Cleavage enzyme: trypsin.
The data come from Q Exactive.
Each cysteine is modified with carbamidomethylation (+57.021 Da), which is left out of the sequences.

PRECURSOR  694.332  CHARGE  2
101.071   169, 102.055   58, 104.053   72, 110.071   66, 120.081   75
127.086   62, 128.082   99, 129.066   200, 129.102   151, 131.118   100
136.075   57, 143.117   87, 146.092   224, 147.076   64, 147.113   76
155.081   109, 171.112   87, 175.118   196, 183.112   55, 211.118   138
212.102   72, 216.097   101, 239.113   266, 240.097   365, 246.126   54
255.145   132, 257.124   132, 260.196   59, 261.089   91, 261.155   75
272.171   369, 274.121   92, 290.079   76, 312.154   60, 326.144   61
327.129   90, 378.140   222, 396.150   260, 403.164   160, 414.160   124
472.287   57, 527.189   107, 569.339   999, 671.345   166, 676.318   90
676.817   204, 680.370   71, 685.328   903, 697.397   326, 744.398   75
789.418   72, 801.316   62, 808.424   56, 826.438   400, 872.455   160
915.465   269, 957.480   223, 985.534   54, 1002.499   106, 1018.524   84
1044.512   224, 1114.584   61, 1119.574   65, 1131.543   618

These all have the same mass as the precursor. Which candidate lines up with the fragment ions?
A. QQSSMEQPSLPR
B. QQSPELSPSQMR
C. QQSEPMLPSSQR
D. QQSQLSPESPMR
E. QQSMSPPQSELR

Candidate A: QQSSMEQPSLPR.

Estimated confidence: 99%
Peaks accounted for:
y5 569.339
parent-H2O^2+ 685.328
y10 1131.543
y7 826.438
y2 272.171
b2-NH3 240.097
y6 697.397
b2-H2O 239.113
y9 1044.512
y8 957.480
y1 175.118
a1 101.071
y2-NH3 255.145
b2 257.124
b4-NH3 414.160
internal-QS 216.097
internal-ME 261.089
b3-NH3 327.129
immonium M 104.053
y6-NH3 680.370
b7-H2O 801.316
b3-H2O 326.144
immonium E 102.055
y4 472.287
y7-H2O 808.424
Likely co-fragmented peptide: ICELGAGNGGVVNK [z=2] - y1 147.113, y2 261.155, b2 274.121, b3 403.164, y8 744.398, y10 872.455, y11 985.534, y12 1114.584